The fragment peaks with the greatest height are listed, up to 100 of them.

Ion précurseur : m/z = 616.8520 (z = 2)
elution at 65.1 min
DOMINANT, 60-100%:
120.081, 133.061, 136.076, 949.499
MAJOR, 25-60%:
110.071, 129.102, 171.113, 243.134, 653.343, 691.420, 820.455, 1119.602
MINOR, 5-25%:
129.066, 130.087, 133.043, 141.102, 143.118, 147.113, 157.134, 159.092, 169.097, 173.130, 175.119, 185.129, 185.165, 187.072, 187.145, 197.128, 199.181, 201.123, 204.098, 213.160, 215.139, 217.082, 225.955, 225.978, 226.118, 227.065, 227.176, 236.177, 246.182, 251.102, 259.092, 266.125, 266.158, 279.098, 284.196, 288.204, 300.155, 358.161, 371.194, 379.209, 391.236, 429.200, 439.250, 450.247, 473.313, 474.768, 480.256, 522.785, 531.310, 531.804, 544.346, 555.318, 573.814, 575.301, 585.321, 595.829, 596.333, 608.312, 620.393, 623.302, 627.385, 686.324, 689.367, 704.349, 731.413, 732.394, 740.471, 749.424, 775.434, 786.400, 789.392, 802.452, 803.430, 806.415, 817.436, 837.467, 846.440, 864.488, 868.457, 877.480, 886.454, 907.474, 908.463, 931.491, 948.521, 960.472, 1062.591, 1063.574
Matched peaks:
147.113 → y1
246.182 → y2
473.313 → y4
544.346 → y5
691.420 → y6
820.455 → y7
949.499 → y8
1062.591 → y9
531.804 → y9^2
1119.602 → y10
171.113 → b2
284.196 → b3
129.102 → y1-H2O
130.087 → y1-NH3
802.452 → y7-H2O
803.430 → y7-NH3
931.491 → y8-H2O
522.785 → y9-H2O^2
143.118 → a2
300.155 → int. GIE
429.200 → int. GIEE
120.081 → immonium F
Peptide call: IGIEEFANLVK
P(correct): 90%
Modifications: none
Formula: C57H93N13O17
Calculated mass: 1231.6812 Da
Precursor error: +6.7 ppm
Cleavages seen: 9 of 10
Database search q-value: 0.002
Source protein: Parvalbumin (SMAX5B_021078, A0A2U9CS92)
Species: Scophthalmus maximus
Residues whose order the peaks leave open: N8-L9

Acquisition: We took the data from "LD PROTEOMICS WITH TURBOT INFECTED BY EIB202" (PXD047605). The sample is from Scophthalmus maximus. Sample details: material: liver lipid droplets; time: 48 hours post-injection; treatment: PBS injection (control). Proteolysis: trypsin. Recorded with HCD fragmentation (instrument: Q Exactive HF).